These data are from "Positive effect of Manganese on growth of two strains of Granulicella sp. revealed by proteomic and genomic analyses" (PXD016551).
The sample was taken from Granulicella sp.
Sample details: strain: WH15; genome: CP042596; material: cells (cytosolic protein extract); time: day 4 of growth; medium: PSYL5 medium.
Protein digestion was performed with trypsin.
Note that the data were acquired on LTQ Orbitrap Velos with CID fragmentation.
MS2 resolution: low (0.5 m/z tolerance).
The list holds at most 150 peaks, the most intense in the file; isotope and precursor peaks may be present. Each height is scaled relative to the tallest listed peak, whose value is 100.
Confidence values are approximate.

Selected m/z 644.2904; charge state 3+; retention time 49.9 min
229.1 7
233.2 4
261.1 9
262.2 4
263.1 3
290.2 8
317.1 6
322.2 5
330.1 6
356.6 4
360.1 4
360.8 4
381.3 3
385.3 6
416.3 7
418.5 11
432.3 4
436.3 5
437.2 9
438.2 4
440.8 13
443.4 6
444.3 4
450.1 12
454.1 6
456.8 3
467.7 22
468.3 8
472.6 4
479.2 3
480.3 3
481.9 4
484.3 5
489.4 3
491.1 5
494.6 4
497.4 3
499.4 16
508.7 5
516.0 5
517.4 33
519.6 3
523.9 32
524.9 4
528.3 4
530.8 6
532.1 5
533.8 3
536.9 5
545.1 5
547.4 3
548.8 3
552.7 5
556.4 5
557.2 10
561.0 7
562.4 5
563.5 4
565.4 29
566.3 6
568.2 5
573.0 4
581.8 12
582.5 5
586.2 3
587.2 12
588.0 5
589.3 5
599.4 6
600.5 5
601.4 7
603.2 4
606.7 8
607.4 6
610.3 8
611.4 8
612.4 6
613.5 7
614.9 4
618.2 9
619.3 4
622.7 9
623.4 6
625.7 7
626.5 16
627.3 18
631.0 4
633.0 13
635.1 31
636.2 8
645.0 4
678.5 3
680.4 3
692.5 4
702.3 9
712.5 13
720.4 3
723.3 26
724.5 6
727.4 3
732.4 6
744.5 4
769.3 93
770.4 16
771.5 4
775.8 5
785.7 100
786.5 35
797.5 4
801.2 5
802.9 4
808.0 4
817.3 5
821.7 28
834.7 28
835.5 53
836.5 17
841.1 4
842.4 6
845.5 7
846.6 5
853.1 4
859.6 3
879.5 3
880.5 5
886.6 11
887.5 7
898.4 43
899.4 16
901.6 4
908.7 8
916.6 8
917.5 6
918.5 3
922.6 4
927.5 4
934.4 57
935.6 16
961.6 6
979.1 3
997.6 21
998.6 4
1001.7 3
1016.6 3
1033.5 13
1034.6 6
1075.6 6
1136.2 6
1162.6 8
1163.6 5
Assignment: TM[+15.9949]ETQLDVVEGM[+15.9949]QFDR
ID confidence: firm, 99%
Mods: oxidation on M2 and oxidation on M12
Calculated mass: 1929.8448 Da
Error: +2.3 ppm
Intensity explained: 39%
Bond coverage: 10 of 15
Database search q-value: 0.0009
What each peak is: 290.2 y2+, 437.2 y3+, 565.4 y4+, 712.5 y5+, 769.3 y6+, 898.4 y7+, 450.1 y7++, 997.6 y8+, 499.4 y8++, 606.7 y10++, 479.2 b4+, 720.4 b6+, 835.5 b7+, 934.4 b8+, 467.7 b8++, 1033.5 b9+, 517.4 b9++, 1162.6 b10+, 581.8 b10++, 610.3 b11++, 821.7 b14++, 702.3 b6-H2O+, 566.3 y4+ 13C, 770.4 y6+ 13C, 836.5 b7+ 13C, 899.4 y7+ 13C, 998.6 y8+ 13C, 1034.6 b9+ 13C, 1163.6 b10+ 13C